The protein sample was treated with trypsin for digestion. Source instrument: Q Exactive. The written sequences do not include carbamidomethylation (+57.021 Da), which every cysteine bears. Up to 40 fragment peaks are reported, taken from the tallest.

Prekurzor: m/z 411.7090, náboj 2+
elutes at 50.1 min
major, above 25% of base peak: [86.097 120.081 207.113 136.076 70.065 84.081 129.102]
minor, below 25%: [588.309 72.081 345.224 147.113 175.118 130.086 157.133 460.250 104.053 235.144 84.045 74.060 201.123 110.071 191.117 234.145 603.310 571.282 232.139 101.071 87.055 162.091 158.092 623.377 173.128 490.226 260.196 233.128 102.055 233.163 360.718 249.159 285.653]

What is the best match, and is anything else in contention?
SFQDLGR
Est. probability: 0.99
Could also be: n/a

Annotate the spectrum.
175.118	y1
232.139	y2
345.224	y3
460.250	y4
588.309	y5
158.092	y1-NH3
571.282	y5-NH3
285.653	y5-H2O^2+
207.113	a2
84.045	imm. Q-NH3
86.097	imm. L/I
101.071	imm. Q
120.081	imm. F

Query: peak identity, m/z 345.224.
It is y3 at m/z 345.224: the last 3 residues (LGR), charge 1+.